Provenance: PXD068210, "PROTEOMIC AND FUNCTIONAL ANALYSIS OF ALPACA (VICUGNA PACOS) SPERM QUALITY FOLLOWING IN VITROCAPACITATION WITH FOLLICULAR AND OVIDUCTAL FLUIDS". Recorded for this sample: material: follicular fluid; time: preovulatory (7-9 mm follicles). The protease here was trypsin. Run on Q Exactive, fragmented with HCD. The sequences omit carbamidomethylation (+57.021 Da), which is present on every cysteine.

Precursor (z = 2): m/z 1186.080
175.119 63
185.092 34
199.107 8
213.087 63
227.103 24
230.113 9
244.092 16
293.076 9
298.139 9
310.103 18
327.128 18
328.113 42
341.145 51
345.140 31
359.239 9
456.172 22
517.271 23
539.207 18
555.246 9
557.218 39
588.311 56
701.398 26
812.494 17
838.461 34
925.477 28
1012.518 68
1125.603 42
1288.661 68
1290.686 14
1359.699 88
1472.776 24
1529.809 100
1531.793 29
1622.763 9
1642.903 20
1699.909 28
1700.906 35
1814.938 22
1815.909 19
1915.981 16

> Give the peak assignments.
175.119 is y1, 185.092 is a2, 213.087 is b2, 230.113 is int. QT, 244.092 is int. DQ, 310.103 is b3-H2O, 327.128 is int. DQT-H2O, 328.113 is b3, 341.145 is int. PDQ, 345.140 is int. DQT, 456.172 is b4, 517.271 is y4, 539.207 is b5-H2O, 557.218 is b5, 588.311 is y5, 701.398 is y6, 838.461 is y7, 925.477 is y8, 1012.518 is y9, 1125.603 is y10, 1288.661 is y11, 1359.699 is y12, 1472.776 is y13, 1529.809 is y14, 1642.903 is y15, 1699.909 is y16, 1700.906 is y16 M+1, 1814.938 is y17, 1915.981 is y18

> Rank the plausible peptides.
{"DPDQTDGLGLAYLSSHIANVER": "99%"}